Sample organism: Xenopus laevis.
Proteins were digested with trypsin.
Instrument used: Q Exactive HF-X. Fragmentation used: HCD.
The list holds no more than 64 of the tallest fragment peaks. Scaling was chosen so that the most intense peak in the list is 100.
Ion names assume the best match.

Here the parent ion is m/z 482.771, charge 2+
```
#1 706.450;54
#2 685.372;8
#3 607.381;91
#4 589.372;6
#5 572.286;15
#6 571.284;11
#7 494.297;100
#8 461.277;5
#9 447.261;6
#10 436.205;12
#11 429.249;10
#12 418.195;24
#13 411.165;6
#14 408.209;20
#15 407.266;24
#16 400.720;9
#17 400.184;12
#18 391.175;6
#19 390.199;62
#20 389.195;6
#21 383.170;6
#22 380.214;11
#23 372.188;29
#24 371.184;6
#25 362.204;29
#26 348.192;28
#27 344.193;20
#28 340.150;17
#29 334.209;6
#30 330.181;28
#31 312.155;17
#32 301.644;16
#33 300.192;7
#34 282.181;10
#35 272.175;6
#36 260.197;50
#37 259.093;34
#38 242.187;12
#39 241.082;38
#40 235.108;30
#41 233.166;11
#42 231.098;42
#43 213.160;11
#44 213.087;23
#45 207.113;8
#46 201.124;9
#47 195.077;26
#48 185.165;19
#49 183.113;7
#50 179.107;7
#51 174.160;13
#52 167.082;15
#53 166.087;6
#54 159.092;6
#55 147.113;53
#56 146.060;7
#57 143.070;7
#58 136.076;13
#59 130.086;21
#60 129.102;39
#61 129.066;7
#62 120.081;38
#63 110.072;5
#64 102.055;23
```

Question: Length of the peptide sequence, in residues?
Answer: Length: 8 residues.

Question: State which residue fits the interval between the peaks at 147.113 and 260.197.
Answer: It works out to 113.084, which fits leucine or isoleucine (L/I) (residue mass 113.084).

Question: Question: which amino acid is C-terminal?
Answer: Lysine (K)

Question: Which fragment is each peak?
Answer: y1 +K 147.113; y2 +I 260.197; y3 +F 407.266; y4 +S 494.297; y5 +L 607.381; y6 +V 706.450; b2 +EE 259.093; y1-H2O 129.102; y1-NH3 130.086; y2-H2O 242.187; y5-H2O 589.372; b2-H2O 241.082; b3-H2O 340.150; a1 102.055; a2 231.098; internal LS-H2O 183.113; internal VL-CO 185.165; internal LS 201.124; internal SF-CO 207.113; internal VL 213.160; internal SF 235.108; internal VLS-H2O 282.181; internal VLS 300.192; internal LSF-H2O 330.181; internal LSF 348.192; internal VLSF 447.261; internal LSFI 461.277; imm(F) 120.081

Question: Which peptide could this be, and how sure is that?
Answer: EEVLSFIK - near certain

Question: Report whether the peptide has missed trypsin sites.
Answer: The peptide contains none.

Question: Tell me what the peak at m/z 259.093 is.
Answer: m/z 259.093 is due to b2, that is, the first 2 residues (EE), charge 1+.

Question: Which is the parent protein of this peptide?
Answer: Protein disulfide-isomerase (P4hb, Q7ZTJ5), residues 234 to 241; it is shared, with other genes numbering 1.

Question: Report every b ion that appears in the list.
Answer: b2.